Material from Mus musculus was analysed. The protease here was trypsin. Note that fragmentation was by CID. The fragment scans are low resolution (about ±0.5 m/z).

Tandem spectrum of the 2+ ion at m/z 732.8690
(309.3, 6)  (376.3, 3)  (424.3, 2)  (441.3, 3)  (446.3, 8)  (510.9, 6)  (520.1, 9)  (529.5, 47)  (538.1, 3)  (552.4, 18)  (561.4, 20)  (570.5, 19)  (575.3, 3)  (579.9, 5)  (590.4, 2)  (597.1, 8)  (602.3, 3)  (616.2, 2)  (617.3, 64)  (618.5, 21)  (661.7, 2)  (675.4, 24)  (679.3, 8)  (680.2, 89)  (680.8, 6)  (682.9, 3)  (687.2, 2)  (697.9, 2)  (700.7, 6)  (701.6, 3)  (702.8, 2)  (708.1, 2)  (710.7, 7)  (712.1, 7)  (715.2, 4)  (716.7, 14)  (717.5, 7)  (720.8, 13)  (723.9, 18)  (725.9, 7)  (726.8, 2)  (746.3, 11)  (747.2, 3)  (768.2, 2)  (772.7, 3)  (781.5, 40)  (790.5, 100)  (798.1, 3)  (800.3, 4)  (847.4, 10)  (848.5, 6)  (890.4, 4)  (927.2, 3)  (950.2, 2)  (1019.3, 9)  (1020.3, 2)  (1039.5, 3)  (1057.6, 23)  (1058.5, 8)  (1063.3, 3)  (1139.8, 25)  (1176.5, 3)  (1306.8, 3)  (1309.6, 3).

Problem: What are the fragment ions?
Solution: 675.4: y5; 746.3: y6 +A; 890.4: y8 +SG; 1019.3: y9 +E; 446.3: b2 +(tmt)-TD; 575.3: b3 +E; 790.5: b6 +SGA; 1176.5: b9 +C(cam)II; 723.9: precursor-H2O++; 747.2: y6 isotope; 1020.3: y9 isotope

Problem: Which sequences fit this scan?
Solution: (tmt)-TDESGAC(cam)IINR
Estimated confidence: 0.99
Other possibilities: nothing close